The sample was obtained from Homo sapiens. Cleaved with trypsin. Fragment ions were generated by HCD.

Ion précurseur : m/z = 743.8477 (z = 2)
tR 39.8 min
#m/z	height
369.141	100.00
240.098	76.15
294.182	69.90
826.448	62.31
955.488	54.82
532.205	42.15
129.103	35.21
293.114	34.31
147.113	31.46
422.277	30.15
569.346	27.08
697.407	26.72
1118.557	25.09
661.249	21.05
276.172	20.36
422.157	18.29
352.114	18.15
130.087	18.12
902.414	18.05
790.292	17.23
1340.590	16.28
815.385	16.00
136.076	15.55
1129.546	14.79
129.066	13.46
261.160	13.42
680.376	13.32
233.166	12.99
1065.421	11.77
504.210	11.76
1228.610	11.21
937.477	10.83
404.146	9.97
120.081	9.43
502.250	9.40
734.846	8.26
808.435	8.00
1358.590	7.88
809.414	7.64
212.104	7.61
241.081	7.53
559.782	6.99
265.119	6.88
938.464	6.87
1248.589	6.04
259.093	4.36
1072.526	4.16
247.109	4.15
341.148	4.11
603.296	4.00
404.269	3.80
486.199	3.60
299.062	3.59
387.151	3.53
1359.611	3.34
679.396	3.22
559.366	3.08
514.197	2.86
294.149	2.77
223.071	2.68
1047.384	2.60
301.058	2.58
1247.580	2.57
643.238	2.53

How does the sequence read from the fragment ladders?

A neutral mass of 1485.681 Da follows from the precursor at m/z 743.8477 with charge 2+.

y fragments, read from the C-terminus, starting with one water and one proton (19.018):
y1 147.113: +128.095 = K
y2 294.182: +147.069 = F
y3 422.277: +128.095 = K
y4 569.346: +147.069 = F
y5 697.407: +128.061 = Q
y6 826.448: +129.041 = E
y7 955.488: +129.040 = E
y8 1118.557: +163.069 = Y
What remains between the final y ion and the whole peptide (MH+)? 368.13 = an open gap

b ladder from the N-terminus, baseline proton = 1.007:
b? 240.098: +239.091 = an open gap
b? 369.141: +129.043 = E
b? 532.205: +163.064 = Y
b? 661.249: +129.044 = E
b? 790.292: +129.043 = E
b? 1065.421: +275.129 = a gap (could be F + Q, or K + M(+15.99), in either order)
b? 1340.590: +275.169 = a gap (could be F + K, in either order)
From the last b ion to the whole peptide (MH+ - H2O): 128.09 = K

Together the steps give [239.091 Da]EYEEQFKFK, with each open stretch written as its mass.

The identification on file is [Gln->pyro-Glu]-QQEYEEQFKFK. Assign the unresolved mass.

- [Gln->pyro-Glu]-QQ: calculated 239.091, observed 239.091
The peptide's calculated mass is 1485.678 Da.

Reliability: secure, 99%
Marked peaks: 369.141 = b3 | 240.098 = b2 | 294.182 = y2 | 826.448 = y6 | 955.488 = y7 | 532.205 = b4 | 129.103 = y1-H2O | 293.114 = EY internal | 147.113 = y1 | 422.277 = y3 | 569.346 = y4 | 697.407 = y5 | 1118.557 = y8 | 661.249 = b5 | 276.172 = y2-H2O | 422.157 = EYE internal | 352.114 = b3-NH3 | 130.087 = y1-NH3 | 790.292 = b6 | 1340.590 = b10 | 136.076 = imm Y | 680.376 = y5-NH3 | 1065.421 = b8 | 504.210 = a4 | 937.477 = y7-H2O | 404.146 = EYE-H2O internal | 120.081 = imm F | 734.846 = precursor-H2O^2 | 808.435 = y6-H2O | 809.414 = y6-NH3 | 212.104 = a2 | 241.081 = EE-H2O internal | 559.782 = y8^2 | 265.119 = EY-CO internal | 938.464 = y7-NH3 | 259.093 = EE internal | 341.148 = a3 | 404.269 = y3-H2O | 387.151 = EEQ internal | 514.197 = b4-H2O | 223.071 = b2-NH3 | 643.238 = b5-H2O